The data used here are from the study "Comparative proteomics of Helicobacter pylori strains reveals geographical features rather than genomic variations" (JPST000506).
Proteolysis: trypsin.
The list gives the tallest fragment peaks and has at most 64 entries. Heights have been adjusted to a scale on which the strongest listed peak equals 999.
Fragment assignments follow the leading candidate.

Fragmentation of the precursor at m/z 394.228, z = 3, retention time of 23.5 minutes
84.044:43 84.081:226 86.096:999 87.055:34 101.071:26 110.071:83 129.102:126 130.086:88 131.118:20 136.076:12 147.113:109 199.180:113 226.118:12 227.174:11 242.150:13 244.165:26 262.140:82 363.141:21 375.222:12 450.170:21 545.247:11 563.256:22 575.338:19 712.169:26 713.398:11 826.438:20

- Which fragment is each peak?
  y_1 147.113
y_2 262.140
y_3 375.222
y_5 575.338
y_7 826.438
b_2 227.174
y_1-H2O 129.102
y_1-NH3 130.086
a_2 199.180
int IQ 242.150
Imm-Q-NH3 84.044
Imm-K-NH3 84.081
Imm-L/I 86.096
Imm-N 87.055
Imm-Q 101.071
Imm-H 110.071

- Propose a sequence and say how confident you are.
  IIQNHSIIDK
How sure: very high

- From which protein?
  Type IV secretion system protein CagE (cagE, Q48252, Helicobacter pylori), residues 960 to 969.

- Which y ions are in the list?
  y1, y2, y3, y5 and y7.